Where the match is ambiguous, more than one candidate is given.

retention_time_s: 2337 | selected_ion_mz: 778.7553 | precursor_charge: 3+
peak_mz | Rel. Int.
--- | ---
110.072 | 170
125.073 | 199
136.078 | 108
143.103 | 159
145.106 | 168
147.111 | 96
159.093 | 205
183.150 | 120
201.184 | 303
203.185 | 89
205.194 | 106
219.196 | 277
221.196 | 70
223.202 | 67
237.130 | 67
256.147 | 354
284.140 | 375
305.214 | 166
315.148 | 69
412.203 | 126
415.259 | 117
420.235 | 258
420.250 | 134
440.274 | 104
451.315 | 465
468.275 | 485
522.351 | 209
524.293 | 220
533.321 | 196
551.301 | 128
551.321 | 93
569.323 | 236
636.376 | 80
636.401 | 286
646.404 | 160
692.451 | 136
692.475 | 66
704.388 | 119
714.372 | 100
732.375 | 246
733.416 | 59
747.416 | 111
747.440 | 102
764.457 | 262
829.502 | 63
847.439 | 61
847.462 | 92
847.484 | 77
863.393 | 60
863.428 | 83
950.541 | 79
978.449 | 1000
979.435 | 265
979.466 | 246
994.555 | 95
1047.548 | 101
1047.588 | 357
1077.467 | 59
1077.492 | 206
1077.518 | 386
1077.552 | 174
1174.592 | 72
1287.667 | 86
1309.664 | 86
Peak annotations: y1+ at 451.315, y2+ at 522.351, y3+ at 636.401, y4+ at 764.457, y5+ at 950.541, y6+ at 1047.588, y6++ at 524.293, b1+ at 468.275, b2+ at 569.323, b3+ at 732.375, b4+ at 863.428, b5+ at 978.449, b6+ at 1077.518, b7+ at 1174.592, b8+ at 1287.667, y4-NH3+ at 747.440, b2-H2O+ at 551.321, b3-H2O+ at 714.372, a1+ at 440.274, a3+ at 704.388, PW internal at 284.140, imm. Y at 136.078, imm. W at 159.093, whole tag at 305.214
Call: (itraq8)-YTYMDVPIPWQNAK(itraq8)
Estimated probability: 99%
Modified residues: an iTRAQ 8-plex tag on the N-terminus and an iTRAQ 8-plex tag on K14
Formula: C95[13C]14H164N24[15N]2O28S
Precursor mass error: +4.3 ppm
Share of listed intensity explained: 52%
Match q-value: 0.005
Protein match: Tyrosinase copper-binding domain-containing protein (Ahy_B03g063277, A0A444ZWV1)
Protein positions: 409-422

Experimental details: Species: Arachis hypogaea. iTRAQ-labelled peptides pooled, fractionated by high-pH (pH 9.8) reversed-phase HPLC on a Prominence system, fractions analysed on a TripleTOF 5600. The sample: run type: fraction series; material: shell; extract: high-pH reversed-phase peptide fraction; itraq channels: mixed treatment conditions. Enzyme used for proteolysis: trypsin. The mass spectrometer was TripleTOF 5600.